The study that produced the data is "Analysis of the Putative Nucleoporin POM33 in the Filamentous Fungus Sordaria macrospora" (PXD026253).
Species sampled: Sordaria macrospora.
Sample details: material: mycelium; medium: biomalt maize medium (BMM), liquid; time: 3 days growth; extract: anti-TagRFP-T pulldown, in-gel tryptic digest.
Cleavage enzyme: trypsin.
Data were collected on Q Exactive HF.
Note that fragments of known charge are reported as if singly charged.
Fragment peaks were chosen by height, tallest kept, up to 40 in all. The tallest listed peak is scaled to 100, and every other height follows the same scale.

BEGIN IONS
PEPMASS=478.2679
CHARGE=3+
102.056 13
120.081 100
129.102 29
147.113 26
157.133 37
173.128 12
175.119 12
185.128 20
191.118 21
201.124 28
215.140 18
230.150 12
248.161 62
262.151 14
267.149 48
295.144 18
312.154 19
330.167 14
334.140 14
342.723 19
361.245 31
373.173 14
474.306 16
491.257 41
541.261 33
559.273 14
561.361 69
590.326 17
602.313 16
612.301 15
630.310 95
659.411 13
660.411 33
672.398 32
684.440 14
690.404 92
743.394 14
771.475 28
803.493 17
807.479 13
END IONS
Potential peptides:
- KEDVSALESLITK (prob. 0.99)
Formula: C62H109N15O23
Theoretical neutral mass: 1431.7821 Da
Protein's organism: Sordaria macrospora
Precursor neutral mass: 1431.782 Da
Assignments: 102.06 -> E immonium, 129.10 -> y1-H2O, 147.11 -> y1, 157.13 -> internal AL-CO, 173.13 -> internal SL-CO, 185.13 -> internal AL, 201.12 -> internal SL, 215.14 -> internal IT, 230.15 -> a2, 248.16 -> y2, 312.15 -> internal LES-H2O, 330.17 -> internal LES, 361.25 -> y3, 373.17 -> b3, 541.26 -> b5-H2O, 559.27 -> b5, 561.36 -> y5, 602.31 -> a6, 612.30 -> b6-H2O, 630.31 -> b6, 672.40 -> y6-H2O, 690.40 -> y6, 743.39 -> b7, 803.49 -> y7